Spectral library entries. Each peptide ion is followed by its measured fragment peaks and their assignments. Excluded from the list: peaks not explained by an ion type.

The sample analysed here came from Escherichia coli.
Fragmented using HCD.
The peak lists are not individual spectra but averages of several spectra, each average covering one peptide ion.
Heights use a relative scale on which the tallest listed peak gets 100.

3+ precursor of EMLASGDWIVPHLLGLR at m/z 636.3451
157.134|6 int LA-CO
159.077|5 int AS
159.092|19 Imm-W
169.134|5 int VP-CO
175.120|9 y1
185.129|5 int LA
197.129|5 int VP
233.096|27 a2
235.119|5 int PH
243.080|5 b2-H2O
260.088|4 int SGD
261.091|21 b2
272.177|5 int WI-CO
300.171|6 int WI
302.114|4 int DW
345.226|4 y3
354.730|6 y6++
356.164|16 b3-H2O
359.135|8 int GDW
374.173|4 b3
403.257|12 y7++
446.167|8 int SGDW
452.791|4 y8++
458.309|6 y4
472.223|4 int GDWI
571.393|6 y5
708.452|5 y6
805.506|100 y7
904.575|33 y8
1017.659|14 y9
ID confidence: confident